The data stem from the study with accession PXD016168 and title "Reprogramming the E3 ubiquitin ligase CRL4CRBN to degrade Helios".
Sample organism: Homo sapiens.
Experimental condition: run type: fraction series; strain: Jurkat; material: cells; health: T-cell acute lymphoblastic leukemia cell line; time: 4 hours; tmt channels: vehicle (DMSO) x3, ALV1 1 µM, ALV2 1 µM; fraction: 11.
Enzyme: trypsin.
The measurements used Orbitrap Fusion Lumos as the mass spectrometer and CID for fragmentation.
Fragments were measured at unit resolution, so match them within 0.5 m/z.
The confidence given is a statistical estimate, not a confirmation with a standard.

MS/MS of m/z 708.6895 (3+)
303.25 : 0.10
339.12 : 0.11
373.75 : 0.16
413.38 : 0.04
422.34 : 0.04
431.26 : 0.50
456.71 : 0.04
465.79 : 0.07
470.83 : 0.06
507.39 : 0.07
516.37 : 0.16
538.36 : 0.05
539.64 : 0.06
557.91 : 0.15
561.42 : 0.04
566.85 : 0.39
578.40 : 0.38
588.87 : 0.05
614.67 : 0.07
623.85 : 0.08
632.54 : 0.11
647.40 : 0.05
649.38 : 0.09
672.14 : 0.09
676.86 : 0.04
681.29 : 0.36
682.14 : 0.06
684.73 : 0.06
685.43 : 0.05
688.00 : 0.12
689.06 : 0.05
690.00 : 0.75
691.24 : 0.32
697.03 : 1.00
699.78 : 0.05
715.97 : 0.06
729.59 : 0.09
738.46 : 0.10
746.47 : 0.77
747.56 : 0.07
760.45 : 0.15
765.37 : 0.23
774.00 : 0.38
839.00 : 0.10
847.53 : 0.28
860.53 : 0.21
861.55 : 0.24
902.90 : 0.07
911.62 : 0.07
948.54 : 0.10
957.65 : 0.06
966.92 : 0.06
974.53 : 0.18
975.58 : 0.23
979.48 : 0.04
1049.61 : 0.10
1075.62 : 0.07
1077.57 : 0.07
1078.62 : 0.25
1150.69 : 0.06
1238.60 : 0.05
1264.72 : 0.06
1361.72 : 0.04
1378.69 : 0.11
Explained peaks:
303.25 y2
373.75 y6^2
413.38 y3-H2O
431.26 y3
516.37 b8-H2O^2
538.36 y9^2
561.42 y4-NH3
566.85 b9-H2O^2
578.40 y4
588.87 y10^2
632.54 y11^2
647.40 b4
649.38 y5
690.00 b11^2
729.59 b12-H2O^2
738.46 b12^2
746.47 y6
747.56 y6 M+1
760.45 b5
774.00 b13^2
847.53 b14^2
860.53 y7
861.55 b6
911.62 b15^2
948.54 b7
974.53 y8
975.58 b16^2
1049.61 b8
1075.62 y9
1150.69 b9
1264.72 b10
1361.72 b11-NH3
1378.69 b11
Peptide call: [TMT6plex]-SQSDLTSTTNNPAFQQR, probability 99%
PTMs: a TMT 6/10/11-plex tag on the N-terminus
Elemental formula: C85[13C]4H143N26[15N]O33
Calculated mass: 2123.0446 Da
Matched intensity: 61%
Bonds covered: 13 of 16
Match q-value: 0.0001
From protein: Histone acetyltransferase KAT6B (KAT6B, Q8WYB5)
Observed mass: 2123.047 Da
Order taken from the database: S1-D4